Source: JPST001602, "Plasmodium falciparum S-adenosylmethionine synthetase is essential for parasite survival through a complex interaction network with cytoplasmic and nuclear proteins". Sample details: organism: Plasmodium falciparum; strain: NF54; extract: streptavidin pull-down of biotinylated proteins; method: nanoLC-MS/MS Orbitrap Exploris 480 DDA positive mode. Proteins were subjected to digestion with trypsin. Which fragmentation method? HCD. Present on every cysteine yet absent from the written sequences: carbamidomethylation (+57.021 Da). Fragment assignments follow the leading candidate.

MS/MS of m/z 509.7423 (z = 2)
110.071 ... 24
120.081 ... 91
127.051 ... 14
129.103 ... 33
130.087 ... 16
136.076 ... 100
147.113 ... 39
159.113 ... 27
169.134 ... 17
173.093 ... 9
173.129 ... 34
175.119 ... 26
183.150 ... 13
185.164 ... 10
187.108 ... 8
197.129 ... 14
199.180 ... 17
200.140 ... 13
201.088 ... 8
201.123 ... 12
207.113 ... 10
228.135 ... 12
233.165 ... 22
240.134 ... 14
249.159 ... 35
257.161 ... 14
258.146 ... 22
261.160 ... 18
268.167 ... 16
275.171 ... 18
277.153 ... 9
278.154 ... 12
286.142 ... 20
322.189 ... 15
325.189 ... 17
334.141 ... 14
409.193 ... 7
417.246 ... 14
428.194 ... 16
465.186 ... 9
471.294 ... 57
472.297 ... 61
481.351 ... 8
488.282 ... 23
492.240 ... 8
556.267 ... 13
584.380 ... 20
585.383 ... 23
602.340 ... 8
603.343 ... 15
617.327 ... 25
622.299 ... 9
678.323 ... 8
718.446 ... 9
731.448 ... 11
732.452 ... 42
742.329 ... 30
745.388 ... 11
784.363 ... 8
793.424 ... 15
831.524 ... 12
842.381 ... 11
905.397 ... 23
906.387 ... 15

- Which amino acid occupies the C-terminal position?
  Lysine, i.e. K.

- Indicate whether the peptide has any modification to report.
  The answer is no.

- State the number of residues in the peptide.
  It has 8 residues.

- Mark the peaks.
  120.08 imm F | 129.10 y1-H2O | 130.09 y1-NH3 | 136.08 imm Y | 147.11 y1 | 249.16 a2 | 277.15 b2 | 278.15 y2 | 334.14 internal-ADF | 409.19 y3 | 556.27 y4 | 742.33 y6 | 905.40 y7

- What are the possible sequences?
  IYADFMMK
P(correct): 0.99
Also possible: none
Probable second peptide in the scan: GDIFLPVQK, 2+, precursor 508.79. Ions: 275.17 y2 | 286.14 b3 | 471.29 y4 | 584.38 y5 | 731.45 y6